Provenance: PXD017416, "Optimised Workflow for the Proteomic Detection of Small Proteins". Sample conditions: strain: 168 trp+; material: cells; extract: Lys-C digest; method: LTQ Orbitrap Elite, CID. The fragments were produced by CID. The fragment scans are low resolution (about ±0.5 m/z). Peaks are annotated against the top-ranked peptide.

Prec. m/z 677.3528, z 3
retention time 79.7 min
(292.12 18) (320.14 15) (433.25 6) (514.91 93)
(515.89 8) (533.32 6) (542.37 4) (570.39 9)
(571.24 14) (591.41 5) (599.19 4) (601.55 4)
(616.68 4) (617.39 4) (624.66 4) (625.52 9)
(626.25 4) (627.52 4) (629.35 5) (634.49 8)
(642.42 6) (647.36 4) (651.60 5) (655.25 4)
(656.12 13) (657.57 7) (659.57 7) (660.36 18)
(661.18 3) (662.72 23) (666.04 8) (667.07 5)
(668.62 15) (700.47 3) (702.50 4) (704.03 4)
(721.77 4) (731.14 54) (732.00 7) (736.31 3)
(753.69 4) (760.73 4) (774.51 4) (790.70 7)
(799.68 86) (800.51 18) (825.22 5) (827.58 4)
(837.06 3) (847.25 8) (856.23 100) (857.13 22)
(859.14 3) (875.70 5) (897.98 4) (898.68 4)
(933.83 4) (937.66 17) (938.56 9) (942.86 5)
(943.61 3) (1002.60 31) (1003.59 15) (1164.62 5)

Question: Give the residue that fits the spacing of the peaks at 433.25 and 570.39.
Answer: Gap 137.14: histidine (H), residue mass 137.06.

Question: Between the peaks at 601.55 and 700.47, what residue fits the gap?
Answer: The spacing comes out at 98.92. That corresponds to valine (V), residue mass 99.07.

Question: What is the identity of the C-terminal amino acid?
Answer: Lysine, i.e. K.

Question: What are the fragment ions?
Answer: 601.55 y6; 700.47 y7 +V; 514.91 y10²⁺ +GRD; 702.50 y13²⁺ +FLD; 731.14 y14²⁺ +G; 799.68 y15²⁺ +H; 856.23 y16²⁺ +I; 571.24 y16³⁺; 937.66 y17²⁺ +Y; 625.52 y17³⁺; 320.14 b2 +(cam)-VY; 433.25 b3 +I; 570.39 b4 +H; 627.52 b5 +G; 774.51 b6 +F; 1002.60 b8 +LD; 666.04 b11²⁺ +GRD; 292.12 a2; 1003.59 b8 iso1

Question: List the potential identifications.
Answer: (cam)-VYIHGFLDGRDVGPQTAK, high, 90%

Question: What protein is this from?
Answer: 2,3-bisphosphoglycerate-independent phosphoglycerate mutase (gpmI, P39773), residues 144 to 161.

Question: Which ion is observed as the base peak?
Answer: Ion: y16²⁺. m/z: 856.23. Corresponds to the last 16 residues (IHGFLDGRDVGPQTAK), charge 2+.

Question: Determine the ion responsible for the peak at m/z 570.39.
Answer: At m/z 570.39: b4, corresponding to the first 4 residues (VYIH), charge 1+.